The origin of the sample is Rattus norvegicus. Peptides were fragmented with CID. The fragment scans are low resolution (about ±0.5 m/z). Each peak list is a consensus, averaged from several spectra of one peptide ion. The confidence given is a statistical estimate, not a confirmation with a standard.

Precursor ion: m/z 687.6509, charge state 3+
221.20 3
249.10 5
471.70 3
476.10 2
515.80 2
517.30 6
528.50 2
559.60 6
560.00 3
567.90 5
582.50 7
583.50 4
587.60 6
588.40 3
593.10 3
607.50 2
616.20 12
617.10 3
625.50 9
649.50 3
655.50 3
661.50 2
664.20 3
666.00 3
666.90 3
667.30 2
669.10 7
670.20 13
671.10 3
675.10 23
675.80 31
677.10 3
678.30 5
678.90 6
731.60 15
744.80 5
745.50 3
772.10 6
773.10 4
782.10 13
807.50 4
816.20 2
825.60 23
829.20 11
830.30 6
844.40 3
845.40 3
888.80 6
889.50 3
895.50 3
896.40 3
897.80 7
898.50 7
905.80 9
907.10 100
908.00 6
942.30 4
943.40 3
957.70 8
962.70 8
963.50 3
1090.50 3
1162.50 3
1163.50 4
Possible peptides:
1) FTYSTLVDGCTSHTGTWGK	confident, 99%
Modifications: none
Chemical formula: C91H133N23O30S
Calculated mass: 2059.9309 Da
Source protein: Collagen alpha-1(I) chain (Col1a1, P02454)
Protein's organism: Rattus norvegicus
Annotated peaks:
- 221.20: a2
- 249.10: b2
- 567.90: y11^2+
- 616.20: y12-H2O^2+
- 625.50: y12^2+
- 675.10: y13^2+
- 731.60: y14^2+
- 782.10: y15^2+
- 825.60: y16^2+
- 907.10: y17^2+
- 957.70: y18^2+